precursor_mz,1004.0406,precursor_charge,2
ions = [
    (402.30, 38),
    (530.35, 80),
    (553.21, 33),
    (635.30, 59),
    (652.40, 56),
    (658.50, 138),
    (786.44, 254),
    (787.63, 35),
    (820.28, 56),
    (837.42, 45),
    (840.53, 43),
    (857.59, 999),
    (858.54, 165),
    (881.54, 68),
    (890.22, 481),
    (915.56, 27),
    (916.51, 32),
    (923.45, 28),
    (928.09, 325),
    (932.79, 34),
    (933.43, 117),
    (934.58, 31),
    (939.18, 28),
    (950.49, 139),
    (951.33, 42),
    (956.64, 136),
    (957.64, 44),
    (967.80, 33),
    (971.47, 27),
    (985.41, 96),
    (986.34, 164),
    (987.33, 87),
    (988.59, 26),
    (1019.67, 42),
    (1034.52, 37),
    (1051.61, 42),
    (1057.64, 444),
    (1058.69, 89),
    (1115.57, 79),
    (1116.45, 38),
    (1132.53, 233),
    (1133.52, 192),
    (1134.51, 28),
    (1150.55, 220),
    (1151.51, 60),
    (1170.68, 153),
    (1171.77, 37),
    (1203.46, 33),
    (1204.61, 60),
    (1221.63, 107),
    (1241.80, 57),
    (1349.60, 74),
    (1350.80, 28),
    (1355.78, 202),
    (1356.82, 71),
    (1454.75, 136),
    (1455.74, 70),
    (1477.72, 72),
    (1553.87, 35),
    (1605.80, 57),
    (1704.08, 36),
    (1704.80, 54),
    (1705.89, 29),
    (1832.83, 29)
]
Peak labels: y3 +VQR 402.30, y4 +Q 530.35, y5 +Q 658.50, y6 +Q 786.44, y7 +A 857.59, y8 +V 956.64, y9 +T 1057.64, y10 +I 1170.68, y11 +A 1241.80, y12 +N 1355.78, y13 +V 1454.75, y14 +V 1553.87, y16 2+ +PQ 890.22, b5 553.21, b6 +V 652.40, b8 +NA 837.42, b9 +I 950.49, b10 +T 1051.61, b11 +V 1150.55, b12 +A 1221.63, b13 +Q 1349.60, b14 +Q 1477.72, b15 +Q 1605.80, b16 +V 1704.80, b17 +Q 1832.83, y7-NH3 840.53, b6-NH3 635.30, b8-NH3 820.28, b9-NH3 933.43, b10-NH3 1034.52, b11-H2O 1132.53, b12-NH3 1204.61, y6 isotope 787.63, y7 isotope 858.54, b9-NH3 isotope 934.58, b9 isotope 951.33, y8 isotope 957.64, y9 isotope 1058.69, b11-H2O isotope 1133.52, b11 isotope 1151.51, y10 isotope 1171.77, b13 isotope 1350.80, y12 isotope 1356.82, y13 isotope 1455.74, b16 isotope 1705.89
Putative peptide: NNPQVVNAITVAQQQVQR
Confidence: very high, 99%
Other candidates: none
Mods: none | Chemical formula: C84H143N29O28 | Calculated monoisotopic mass: 2006.0657 Da | Precursor error: +0.5 ppm | Share of listed intensity explained: 82% | Bonds covered: 15 of 17 | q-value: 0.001 | Source protein: SWI/SNF chromatin-remodeling complex subunit SNF5 (SNF5, P18480) | Species: Saccharomyces cerevisiae | Stretches of unproven order: P3-Q4

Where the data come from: The sample derives from Saccharomyces cerevisiae. Sample details: run type: fraction series; material: daughter cells; time: one synchronized cell cycle from virgin G1 cells; fraction: 21. Proteins were subjected to digestion with trypsin. The experiment used LTQ Orbitrap as its mass spectrometer. Fragment masses are of low resolution, good to about 0.5 m/z.